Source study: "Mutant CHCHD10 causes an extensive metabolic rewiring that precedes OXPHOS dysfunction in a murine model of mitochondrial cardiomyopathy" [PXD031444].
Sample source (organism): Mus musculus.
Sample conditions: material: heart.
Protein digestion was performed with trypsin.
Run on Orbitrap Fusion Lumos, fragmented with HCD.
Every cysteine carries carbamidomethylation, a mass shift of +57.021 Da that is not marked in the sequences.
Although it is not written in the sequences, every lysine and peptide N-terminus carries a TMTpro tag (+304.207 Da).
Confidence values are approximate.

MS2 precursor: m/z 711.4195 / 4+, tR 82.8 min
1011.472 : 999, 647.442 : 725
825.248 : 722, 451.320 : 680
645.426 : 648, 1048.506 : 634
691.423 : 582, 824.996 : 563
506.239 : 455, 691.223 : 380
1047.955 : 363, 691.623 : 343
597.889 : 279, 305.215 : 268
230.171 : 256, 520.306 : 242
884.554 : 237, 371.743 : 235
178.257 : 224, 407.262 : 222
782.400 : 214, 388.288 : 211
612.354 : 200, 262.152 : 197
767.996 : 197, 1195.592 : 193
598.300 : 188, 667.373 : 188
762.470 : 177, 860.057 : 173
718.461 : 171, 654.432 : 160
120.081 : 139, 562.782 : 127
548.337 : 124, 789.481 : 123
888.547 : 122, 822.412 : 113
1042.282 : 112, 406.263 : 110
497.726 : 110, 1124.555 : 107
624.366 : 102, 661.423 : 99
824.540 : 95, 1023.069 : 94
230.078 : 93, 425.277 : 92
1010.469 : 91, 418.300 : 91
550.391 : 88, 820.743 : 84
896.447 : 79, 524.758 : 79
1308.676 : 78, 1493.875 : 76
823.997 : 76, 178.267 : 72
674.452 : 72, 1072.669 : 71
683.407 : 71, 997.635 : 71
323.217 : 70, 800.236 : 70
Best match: TNFDNDIALVQLKDPVK, probability 0.99
Calculated mass: 2841.6422 Da | Share of listed intensity explained: 46% | Measured neutral mass: 2841.649 Da
Peaks accounted for: 1011.472 is b6, 647.442 is y3, 451.320 is y1, 645.426 is y6-H2O(2+), 597.889 is y5(2+), 305.215 is tag ion, 520.306 is b2, 782.400 is b4, 767.996 is y8(2+), 1195.592 is b8, 667.373 is b3, 762.470 is y4, 860.057 is y10(2+), 718.461 is y7(2+), 654.432 is y6(2+), 120.081 is F immonium, 548.337 is internal-KD, 789.481 is internal-QLKD, 406.263 is b1, 1124.555 is b7, 661.423 is internal-LKD, 824.540 is y9(2+), 230.078 is internal-DN, 550.391 is y2, 896.447 is b5, 1308.676 is b9, 674.452 is internal-QLK